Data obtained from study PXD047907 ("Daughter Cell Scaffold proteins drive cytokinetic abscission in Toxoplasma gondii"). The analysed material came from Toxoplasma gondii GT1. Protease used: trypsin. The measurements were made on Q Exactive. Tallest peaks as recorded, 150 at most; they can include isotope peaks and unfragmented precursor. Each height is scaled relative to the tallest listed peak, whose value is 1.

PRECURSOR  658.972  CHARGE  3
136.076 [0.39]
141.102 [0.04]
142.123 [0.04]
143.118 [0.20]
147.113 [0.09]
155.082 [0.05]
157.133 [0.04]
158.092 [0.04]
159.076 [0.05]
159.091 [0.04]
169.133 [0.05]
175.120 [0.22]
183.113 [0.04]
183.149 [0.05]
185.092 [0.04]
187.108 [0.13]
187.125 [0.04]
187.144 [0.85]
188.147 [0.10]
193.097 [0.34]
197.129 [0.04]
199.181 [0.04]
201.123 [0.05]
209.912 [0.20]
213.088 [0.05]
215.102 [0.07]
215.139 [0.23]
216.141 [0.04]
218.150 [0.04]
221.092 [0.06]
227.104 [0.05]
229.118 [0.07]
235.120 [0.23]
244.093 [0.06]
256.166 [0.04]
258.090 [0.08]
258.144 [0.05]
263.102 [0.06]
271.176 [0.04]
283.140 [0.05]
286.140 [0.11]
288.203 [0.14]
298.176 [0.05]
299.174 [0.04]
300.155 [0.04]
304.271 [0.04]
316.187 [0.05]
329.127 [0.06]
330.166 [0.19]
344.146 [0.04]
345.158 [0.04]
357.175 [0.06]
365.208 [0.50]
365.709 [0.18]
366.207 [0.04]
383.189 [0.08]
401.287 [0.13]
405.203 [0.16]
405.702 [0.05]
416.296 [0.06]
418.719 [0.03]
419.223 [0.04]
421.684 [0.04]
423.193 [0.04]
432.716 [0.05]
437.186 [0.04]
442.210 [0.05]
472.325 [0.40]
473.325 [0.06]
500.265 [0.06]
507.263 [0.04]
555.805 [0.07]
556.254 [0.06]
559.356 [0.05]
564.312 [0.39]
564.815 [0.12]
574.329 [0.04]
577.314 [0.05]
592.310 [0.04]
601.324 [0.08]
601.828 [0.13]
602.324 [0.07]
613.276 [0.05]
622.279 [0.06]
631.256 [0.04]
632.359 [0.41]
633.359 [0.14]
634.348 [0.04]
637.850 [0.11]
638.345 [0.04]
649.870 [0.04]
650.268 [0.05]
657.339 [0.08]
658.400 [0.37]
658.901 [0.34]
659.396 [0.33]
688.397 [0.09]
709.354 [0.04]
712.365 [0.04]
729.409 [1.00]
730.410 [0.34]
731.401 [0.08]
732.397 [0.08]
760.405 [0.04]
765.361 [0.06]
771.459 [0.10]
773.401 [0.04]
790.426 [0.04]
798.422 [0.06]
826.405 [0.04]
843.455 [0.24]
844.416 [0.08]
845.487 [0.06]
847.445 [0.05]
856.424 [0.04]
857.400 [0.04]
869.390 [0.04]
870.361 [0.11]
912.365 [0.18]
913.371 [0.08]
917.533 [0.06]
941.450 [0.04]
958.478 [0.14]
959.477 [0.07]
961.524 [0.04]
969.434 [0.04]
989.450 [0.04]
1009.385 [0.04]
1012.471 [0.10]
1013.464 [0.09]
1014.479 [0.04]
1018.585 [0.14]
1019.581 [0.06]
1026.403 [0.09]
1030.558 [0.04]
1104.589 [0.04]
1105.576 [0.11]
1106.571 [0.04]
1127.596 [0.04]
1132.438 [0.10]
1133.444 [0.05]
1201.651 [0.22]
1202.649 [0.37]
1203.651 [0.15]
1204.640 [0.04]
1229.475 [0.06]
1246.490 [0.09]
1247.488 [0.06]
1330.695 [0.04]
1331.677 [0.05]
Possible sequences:
1. GYPHTGPC(+57.02)FDNPC(+57.02)AILR [very strong, 99%]
Modified residues: carbamidomethylation on C8 and carbamidomethylation on C13 | Calculated mass: 1973.8876 Da | Explained intensity: 36% | Bond coverage: 12 of 16 | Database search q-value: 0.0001 | Taxon: Toxoplasma gondii | Stretches of unproven order: G1-Y2, P3-T5, P7-C8
Fragment ions: 175.120 y(1) +R, 288.203 y(2) +L, 401.287 y(3) +I, 472.325 y(4) +A, 632.359 y(5) +C(+57.02), 729.409 y(6) +P, 365.208 y(6)^2, 843.455 y(7) +N, 958.478 y(8) +D, 221.092 b(2) +GY, 556.254 b(5) +PHT, 613.276 b(6) +G, 870.361 b(8) +PC(+57.02), 1132.438 b(10) +FD, 1246.490 b(11) +N, 158.092 y(1)-NH3, 271.176 y(2)-NH3, 941.450 y(8)-NH3, 869.390 y(15)-NH3^2, 437.186 b(4)-H2O, 1229.475 b(11)-NH3, 193.097 a(2), 329.127 internal-PC(+57.02)A, 345.158 internal-C(+57.02)AI, 442.210 internal-PC(+57.02)AI, 650.268 internal-PHTGPC(+57.02), 136.076 imm Y, 365.709 y(6)^2+i, 366.207 y(6)^2+2i, 473.325 y(4)+i, 633.359 y(5)+i, 730.410 y(6)+i, 959.477 y(8)+i, 1133.444 b(10)+i, 1247.488 b(11)+i